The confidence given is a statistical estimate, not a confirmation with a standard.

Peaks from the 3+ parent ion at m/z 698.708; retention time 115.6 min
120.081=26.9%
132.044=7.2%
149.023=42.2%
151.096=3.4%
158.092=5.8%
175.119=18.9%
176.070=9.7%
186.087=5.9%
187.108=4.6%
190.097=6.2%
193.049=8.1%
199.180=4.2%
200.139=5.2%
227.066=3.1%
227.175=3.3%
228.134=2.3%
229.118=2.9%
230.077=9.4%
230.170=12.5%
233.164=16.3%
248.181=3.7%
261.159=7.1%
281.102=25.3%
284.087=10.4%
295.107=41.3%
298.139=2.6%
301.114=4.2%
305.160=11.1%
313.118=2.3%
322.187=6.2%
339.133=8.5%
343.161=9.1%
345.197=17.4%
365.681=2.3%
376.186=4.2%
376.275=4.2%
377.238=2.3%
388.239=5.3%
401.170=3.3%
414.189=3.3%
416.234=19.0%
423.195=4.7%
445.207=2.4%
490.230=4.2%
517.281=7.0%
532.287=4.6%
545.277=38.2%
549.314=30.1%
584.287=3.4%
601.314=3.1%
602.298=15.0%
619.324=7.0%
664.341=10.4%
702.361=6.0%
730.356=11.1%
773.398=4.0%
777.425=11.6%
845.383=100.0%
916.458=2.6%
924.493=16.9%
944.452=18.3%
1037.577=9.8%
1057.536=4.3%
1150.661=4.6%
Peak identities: y1 +R = 175.119 | y2 +F = 322.187 | y4 +NI = 549.314 | y5 +D = 664.341 | y6 +I = 777.425 | y7 +F = 924.493 | y8 +L = 1037.577 | y9 +L = 1150.661 | b1 +(+229.16)-D = 345.197 | b2 +A = 416.234 | b3 +E = 545.277 | b4 +G = 602.298 | b5 +Q = 730.356 | b6 +D = 845.383 | b7 +V = 944.452 | b8 +L = 1057.536 | y1-NH3 = 158.092 | y2-NH3 = 305.160 | y4-NH3 = 532.287 | b4-H2O = 584.287 | a2 = 388.239 | a3 = 517.281 | a5 = 702.361 | a7 = 916.458 | internal-GQ = 186.087 | internal-LL-CO = 199.180 | internal-NI-CO = 200.139 | internal-LL = 227.175 | internal-NI = 228.134 | internal-ID = 229.118 | internal-DN = 230.077 | internal-LF-CO = 233.164 | internal-LF = 261.159 | internal-GQD = 301.114 | internal-QDV = 343.161 | internal-FID = 376.186 | internal-FIDN = 490.230 | imm F = 120.081 | cleaved tag = 230.170
Proposed peptide: (+229.16)-DAEGQDVLLFIDNIFR [secure]
Elemental formula: C92[13C]4H149N22[15N]O29
Bond coverage: 14 of 15
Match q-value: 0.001
Order taken from the database: N13-I14

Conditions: The protease here was trypsin. MS/MS on Q Exactive, fragmentation by HCD.